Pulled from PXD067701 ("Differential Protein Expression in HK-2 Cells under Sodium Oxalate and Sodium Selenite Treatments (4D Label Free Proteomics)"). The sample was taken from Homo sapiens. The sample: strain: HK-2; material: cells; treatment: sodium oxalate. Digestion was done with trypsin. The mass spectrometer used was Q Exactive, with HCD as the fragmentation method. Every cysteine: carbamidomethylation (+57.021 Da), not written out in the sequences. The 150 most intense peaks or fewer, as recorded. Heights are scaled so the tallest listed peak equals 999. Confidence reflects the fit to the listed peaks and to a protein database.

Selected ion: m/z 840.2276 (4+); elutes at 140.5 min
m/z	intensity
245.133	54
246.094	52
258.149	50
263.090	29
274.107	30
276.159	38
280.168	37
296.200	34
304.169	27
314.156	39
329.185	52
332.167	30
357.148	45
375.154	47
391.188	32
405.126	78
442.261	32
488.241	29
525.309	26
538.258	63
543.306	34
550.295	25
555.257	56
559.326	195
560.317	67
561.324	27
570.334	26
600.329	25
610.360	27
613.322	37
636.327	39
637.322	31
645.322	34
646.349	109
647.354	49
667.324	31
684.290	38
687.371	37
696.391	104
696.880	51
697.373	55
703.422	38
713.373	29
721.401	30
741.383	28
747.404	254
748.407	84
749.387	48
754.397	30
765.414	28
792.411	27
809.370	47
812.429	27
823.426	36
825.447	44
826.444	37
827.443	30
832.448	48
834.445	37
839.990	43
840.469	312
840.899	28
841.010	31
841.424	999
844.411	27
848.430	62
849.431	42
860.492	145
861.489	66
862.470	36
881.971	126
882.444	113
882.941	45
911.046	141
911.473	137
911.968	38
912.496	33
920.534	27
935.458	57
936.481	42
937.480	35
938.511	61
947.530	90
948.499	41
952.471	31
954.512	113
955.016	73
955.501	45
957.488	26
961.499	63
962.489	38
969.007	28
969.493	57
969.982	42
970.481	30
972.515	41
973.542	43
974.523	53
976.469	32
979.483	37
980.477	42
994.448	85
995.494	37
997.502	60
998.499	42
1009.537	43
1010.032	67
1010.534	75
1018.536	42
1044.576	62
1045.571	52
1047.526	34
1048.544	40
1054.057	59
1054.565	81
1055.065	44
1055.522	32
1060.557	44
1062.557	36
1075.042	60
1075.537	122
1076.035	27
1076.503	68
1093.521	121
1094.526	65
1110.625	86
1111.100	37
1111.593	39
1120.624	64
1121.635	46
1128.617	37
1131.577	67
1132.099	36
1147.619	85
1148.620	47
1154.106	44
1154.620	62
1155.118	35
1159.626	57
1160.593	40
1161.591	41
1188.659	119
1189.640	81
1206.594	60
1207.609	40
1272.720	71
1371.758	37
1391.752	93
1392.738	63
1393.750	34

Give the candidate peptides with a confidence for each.
SLGALTGPQLLSLAQSPAGSHVLDAILTSPSVTR
Estimated confidence: almost certain, 99%

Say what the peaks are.
b3 = 258.149, y5(2+) = 280.168, b4 = 329.185, b5 = 442.261, b6-H2O = 525.309, b6 = 543.306, y5 = 559.326, b7 = 600.329, y6 = 646.349, y6+i = 647.354, y7 = 747.404, y7+i = 748.407, b9 = 825.447, b9+i = 826.444, b9+2i = 827.443, y8 = 860.492, y8+i = 861.489, y17(2+) = 862.470, b10-H2O = 920.534, b10 = 938.511, y19(2+) = 954.512, y19(2+)+i = 955.016, y20-H2O(2+) = 1009.537, y20-NH3(2+) = 1010.032, y20-NH3(2+)+i = 1010.534, y20(2+) = 1018.536, y21(2+) = 1054.057, y21(2+)+i = 1054.565, y21(2+)+2i = 1055.065, b12-H2O = 1120.624, b12-H2O+i = 1121.635, y23(2+) = 1154.106, y11 = 1159.626, y12 = 1272.720, y13 = 1371.758, b29-NH3(2+) = 1391.752

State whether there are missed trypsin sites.
None.

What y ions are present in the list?
y5, y6, y7, y8, y11, y12, y13, y17, y19, y20, y21 and y23.